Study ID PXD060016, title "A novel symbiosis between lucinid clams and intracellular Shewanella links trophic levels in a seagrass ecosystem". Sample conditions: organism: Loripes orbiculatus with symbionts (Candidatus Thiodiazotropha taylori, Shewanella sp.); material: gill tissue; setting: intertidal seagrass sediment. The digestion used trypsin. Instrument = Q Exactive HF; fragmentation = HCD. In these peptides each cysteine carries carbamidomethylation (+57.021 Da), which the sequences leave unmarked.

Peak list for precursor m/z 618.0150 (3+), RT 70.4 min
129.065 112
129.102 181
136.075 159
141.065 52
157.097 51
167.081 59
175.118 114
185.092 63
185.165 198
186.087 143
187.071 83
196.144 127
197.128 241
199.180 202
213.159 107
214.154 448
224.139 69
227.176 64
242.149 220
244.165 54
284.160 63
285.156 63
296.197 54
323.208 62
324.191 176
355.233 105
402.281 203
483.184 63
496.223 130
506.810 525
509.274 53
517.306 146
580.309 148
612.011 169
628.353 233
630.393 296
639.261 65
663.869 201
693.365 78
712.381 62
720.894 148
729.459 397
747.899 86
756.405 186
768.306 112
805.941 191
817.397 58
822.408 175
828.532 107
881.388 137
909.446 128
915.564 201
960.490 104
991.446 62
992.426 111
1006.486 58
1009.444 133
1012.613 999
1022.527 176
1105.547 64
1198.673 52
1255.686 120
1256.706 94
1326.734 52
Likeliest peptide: QIVANAGGEPSVVLDKVR, confident, 99%
PTMs: none
Theoretical neutral mass: 1851.0214 Da
Error: +0.9 ppm
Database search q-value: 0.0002
Protein match: Chaperonin GroEL (groL, A0A9E4NKE4)
Location: 453-470
Measured neutral mass: 1851.023 Da
Residues the ladder does not order: Q1-I2, G8-E9, K16-V17
Annotated peaks: internal AG 129.07, internal PS-CO 157.10, internal PS-H2O 167.08, y1 175.12, internal PS 185.09, internal IV-CO 185.17, internal AN 186.09, internal GE 187.07, internal IV 213.16, a2 214.15, b2-H2O 224.14, b2 242.15, internal PSV 284.16, internal VAN 285.16, b3-H2O 323.21, b3-NH3 324.19, y3 402.28, y9^2+ 506.81, b5-NH3 509.27, y4 517.31, b6-NH3 580.31, p-H2O^3+ 612.01, y12^2+ 628.35, y5 630.39, y13^2+ 663.87, b8-H2O 693.37, y14-NH3^2+ 712.38, y14^2+ 720.89, y6 729.46, y15-NH3^2+ 747.90, y15^2+ 756.41, y16^2+ 805.94, b9-H2O 822.41, y7 828.53, y8 915.56, b11-H2O 1006.49, y9 1012.61, b12-H2O 1105.55, y11 1198.67, y12 1255.69, y13 1326.73